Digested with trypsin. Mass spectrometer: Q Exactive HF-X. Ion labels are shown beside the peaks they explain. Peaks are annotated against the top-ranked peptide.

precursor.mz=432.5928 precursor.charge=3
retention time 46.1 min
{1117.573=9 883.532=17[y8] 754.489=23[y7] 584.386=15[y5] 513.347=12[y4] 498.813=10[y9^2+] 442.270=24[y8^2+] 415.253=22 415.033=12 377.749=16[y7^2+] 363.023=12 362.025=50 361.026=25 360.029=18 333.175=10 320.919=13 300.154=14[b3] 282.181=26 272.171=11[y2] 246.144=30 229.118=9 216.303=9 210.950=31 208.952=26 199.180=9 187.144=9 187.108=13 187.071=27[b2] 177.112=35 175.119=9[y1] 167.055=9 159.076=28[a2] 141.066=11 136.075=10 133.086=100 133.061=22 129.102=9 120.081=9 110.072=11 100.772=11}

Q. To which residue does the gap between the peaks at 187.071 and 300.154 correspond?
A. The gap comes to 113.083. The residue that fits is leucine or isoleucine (L/I), residue mass 113.084.

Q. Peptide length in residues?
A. Number of residues: 12.

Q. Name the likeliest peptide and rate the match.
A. DALIEGLALKPR
How sure: 0.99

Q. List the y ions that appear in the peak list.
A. y1, y2, y4, y5, y7, y8 and y9.

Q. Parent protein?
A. Glutamate--tRNA ligase (gltX, P9WFV9, Mycobacterium tuberculosis), residues 434 to 445.